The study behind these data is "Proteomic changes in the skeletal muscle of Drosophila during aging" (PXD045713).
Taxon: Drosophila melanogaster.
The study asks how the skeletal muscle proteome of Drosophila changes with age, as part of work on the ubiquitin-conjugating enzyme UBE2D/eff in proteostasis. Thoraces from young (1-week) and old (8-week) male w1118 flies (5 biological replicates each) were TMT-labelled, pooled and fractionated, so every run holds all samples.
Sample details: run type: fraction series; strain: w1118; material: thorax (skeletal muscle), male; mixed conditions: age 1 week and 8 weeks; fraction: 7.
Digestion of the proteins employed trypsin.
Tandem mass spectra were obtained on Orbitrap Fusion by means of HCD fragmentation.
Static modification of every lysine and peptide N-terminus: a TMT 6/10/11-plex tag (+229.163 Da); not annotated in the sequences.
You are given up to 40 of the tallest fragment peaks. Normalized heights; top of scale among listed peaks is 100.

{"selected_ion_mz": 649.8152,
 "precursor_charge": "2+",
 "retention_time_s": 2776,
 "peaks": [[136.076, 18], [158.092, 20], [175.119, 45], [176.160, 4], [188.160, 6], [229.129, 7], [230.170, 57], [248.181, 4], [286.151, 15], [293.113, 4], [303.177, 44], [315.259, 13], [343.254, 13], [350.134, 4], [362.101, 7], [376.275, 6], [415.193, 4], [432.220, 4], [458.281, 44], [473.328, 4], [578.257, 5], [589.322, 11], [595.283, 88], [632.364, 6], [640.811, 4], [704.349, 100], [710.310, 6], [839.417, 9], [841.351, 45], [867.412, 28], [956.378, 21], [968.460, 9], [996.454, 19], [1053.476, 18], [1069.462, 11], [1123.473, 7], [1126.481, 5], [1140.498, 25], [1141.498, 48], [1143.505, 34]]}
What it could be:
- LDMDYEGAR, 0.99
Theoretical neutral mass: 1297.6175 Da
Explained intensity: 81%
Cleavages seen: 8 of 8
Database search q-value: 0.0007
Neutral mass: 1297.616 Da
Residues whose order the peaks leave open: none
Assignments: b4+ 704.349, y5+ 595.283, intact tag 230.170, y7+ 841.351, y1+ 175.119, y3+ 303.177, b2+ 458.281, b5+ 867.412, y8+ 956.378, y1-NH3+ 158.092, b6+ 996.454, imm. Y 136.076, b7+ 1053.476, y3-NH3+ 286.151, b1+ 343.254, a1+ 315.259, b3+ 589.322, a5+ 839.417, a6+ 968.460, y2-NH3+ 229.129, internal-DMD 362.101, y6+ 710.310, y5-NH3+ 578.257, internal-YE 293.113, internal-YEG 350.134, y4+ 432.220, precursor-H2O++ 640.811, y4-NH3+ 415.193